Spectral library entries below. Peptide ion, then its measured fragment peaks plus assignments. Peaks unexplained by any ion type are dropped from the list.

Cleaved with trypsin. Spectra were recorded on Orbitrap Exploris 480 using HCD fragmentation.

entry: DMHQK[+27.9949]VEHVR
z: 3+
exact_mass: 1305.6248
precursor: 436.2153
peak_list:
  110.071: 100  # imm H
  158.092: 6  # y1-NH3
  175.119: 60  # y1
  206.126: 8  # y3^2
  219.079: 19  # a2
  257.161: 6  # y2-NH3
  274.187: 16  # y2
  354.192: 28  # y8^3
  384.133: 12  # b3
  411.245: 29  # y3
  422.214: 6  # internal-HQK[+27.9949]
  453.251: 12  # y7-H2O^2
  453.743: 20  # y7-NH3^2
  512.193: 7  # b4
  513.268: 7  # internal-QK[+27.9949]VE
  522.276: 11  # y4-H2O
  530.785: 18  # y8^2
  540.287: 39  # y4
  639.357: 15  # y5
  668.282: 14  # b5
  795.443: 12  # y6
  923.503: 8  # y7
Assignment confidence: 90%

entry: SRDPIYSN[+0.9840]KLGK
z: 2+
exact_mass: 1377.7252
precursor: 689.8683
peak_list:
  129.102: 100  # y1-H2O
  130.086: 13  # y1-NH3
  136.075: 48  # imm Y
  147.113: 30  # y1
  186.124: 16  # y2-H2O
  204.134: 44  # y2
  317.218: 42  # y3
  331.161: 13  # internal-SN[+0.9840]K
  359.167: 37  # b3
  445.313: 33  # y4
  569.305: 22  # b5
  579.300: 17  # b10-H2O^2
  588.306: 27  # b10^2
  616.817: 23  # b11^2
  680.864: 46  # prec-H2O^2
  732.367: 27  # b6
  819.399: 26  # b7
  934.425: 78  # b8
  1020.574: 19  # y9
  1062.518: 35  # b9
  1175.604: 14  # b10
Assignment confidence: 99%

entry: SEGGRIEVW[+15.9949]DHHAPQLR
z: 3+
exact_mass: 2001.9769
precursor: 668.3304
peak_list:
  110.071: 100  # imm H
  175.119: 17  # y1
  181.108: 4  # internal-HA-CO
  189.087: 9  # a2
  209.102: 7  # internal-HA
  217.082: 4  # b2
  226.118: 6  # internal-PQ
  275.124: 4  # internal-HH
  339.201: 3  # internal-PQL
  361.209: 18  # y6^2
  429.737: 27  # y7^2
  513.314: 46  # y4
  579.276: 4  # y9-H2O^2
  584.350: 59  # y5
  588.283: 4  # y9^2
  596.304: 5  # y15^3
  641.791: 6  # b11^2
  662.328: 26  # prec-H2O^3
  710.322: 11  # b12^2
  721.410: 36  # y6
  729.356: 11  # b7
  745.836: 7  # b13^2
  800.422: 3  # a8
  828.417: 10  # b8
  858.464: 7  # y7
  973.493: 5  # y8
  1030.483: 4  # b9
  1127.504: 6  # b10-H2O
  1145.520: 30  # b10
  1157.561: 3  # y9-H2O
  1264.557: 6  # b11-H2O
  1282.581: 12  # b11
Assignment confidence: 90%

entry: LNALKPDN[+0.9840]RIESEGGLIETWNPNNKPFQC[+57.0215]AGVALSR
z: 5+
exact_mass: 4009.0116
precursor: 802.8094
peak_list:
  159.091: 97  # imm W
  175.118: 5  # y1
  212.102: 7  # internal-NP
  213.087: 5  # internal-PD
  228.134: 12  # b2
  260.139: 5  # internal-TW-CO
  262.151: 5  # y2
  288.134: 7  # internal-TW
  299.171: 30  # b3
  301.129: 8  # internal-WN
  326.145: 7  # internal-NPN
  375.234: 6  # y3
  384.259: 6  # a4
  402.176: 4  # internal-TWN
  412.254: 11  # b4
  446.271: 18  # y4
  454.239: 10  # internal-PNNK
  545.339: 5  # y5
  553.618: 19  # y15^3
  602.361: 27  # y6
  603.306: 6  # y11^2
  667.356: 5  # y12^2
  673.398: 14  # y7
  724.375: 8  # y13^2
  741.382: 8  # b13^2
  752.427: 5  # b7
  781.398: 9  # y14^2
  781.896: 10  # y14^2 iso1
  798.404: 29  # b15^2
  821.411: 10  # y15-NH3^2
  829.923: 100  # y15^2
  833.429: 18  # y8
  854.946: 73  # b16^2
  878.433: 9  # y16-NH3^2
  886.945: 32  # y16^2
  911.488: 35  # b17^2
  961.487: 6  # y9
  976.010: 40  # b18^2
  979.985: 8  # y17^2
  1017.528: 29  # b19-H2O^2
  1026.533: 30  # b19^2
  1030.508: 6  # y18^2
  1095.029: 5  # y19^2
  1176.594: 7  # b21^2
  1205.606: 63  # y11
Assignment confidence: 90%